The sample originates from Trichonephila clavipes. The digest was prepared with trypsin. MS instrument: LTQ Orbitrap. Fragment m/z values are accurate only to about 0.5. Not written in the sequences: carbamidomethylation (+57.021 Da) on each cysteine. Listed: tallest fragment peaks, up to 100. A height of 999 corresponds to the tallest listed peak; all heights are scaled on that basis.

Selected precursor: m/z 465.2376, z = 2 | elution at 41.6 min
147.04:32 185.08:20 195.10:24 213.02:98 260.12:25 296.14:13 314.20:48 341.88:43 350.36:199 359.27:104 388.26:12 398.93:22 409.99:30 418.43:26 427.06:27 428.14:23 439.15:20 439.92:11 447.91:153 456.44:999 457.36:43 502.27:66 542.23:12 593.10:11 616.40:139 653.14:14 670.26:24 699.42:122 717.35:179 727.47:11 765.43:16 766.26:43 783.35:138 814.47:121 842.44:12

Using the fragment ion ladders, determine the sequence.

Precursor at m/z 465.2376 and 2+, hence neutral mass 928.461 Da.

y series, read from the C-terminus, starting from water plus a proton (19.018):
y1 147.04: +128.02 = K/Q
y2 260.12: +113.08 = L/I
y3 388.26: +128.14 = K/Q
y4 502.27: +114.01 = N
y5 616.40: +114.13 = N
y6 717.35: +100.95 = T
y7 814.47: +97.12 = P
Difference between MH+ and the last y ion: 115.00 = D

b series read N-terminus first; origin at a proton (1.007):
b2 213.02: +212.01 = possibly D + P, or L/I + V (order not shown)
b3 314.20: +101.18 = T
b4 428.14: +113.94 = N
b5 542.23: +114.09 = N
b6 670.26: +128.03 = K/Q
b7 783.35: +113.09 = L/I
Delta (MH+ - H2O - last b): 128.11 = K/Q

Record: peptide DPTNNQIK, matched; mass 928.461 Da, calculated. Telling L from I or K from Q takes more than these masses.

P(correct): 99%
Ion assignments: 147.04 [y1]; 260.12 [y2]; 388.26 [y3]; 502.27 [y4]; 616.40 [y5]; 717.35 [y6]; 359.27 [y6^2]; 814.47 [y7]; 213.02 [b2]; 314.20 [b3]; 428.14 [b4]; 542.23 [b5]; 670.26 [b6]; 783.35 [b7]; 699.42 [y6-H2O]; 350.36 [y6-H2O^2]; 195.10 [b2-H2O]; 296.14 [b3-H2O]; 766.26 [b7-NH3]; 185.08 [a2]; 456.44 [precursor-H2O^2]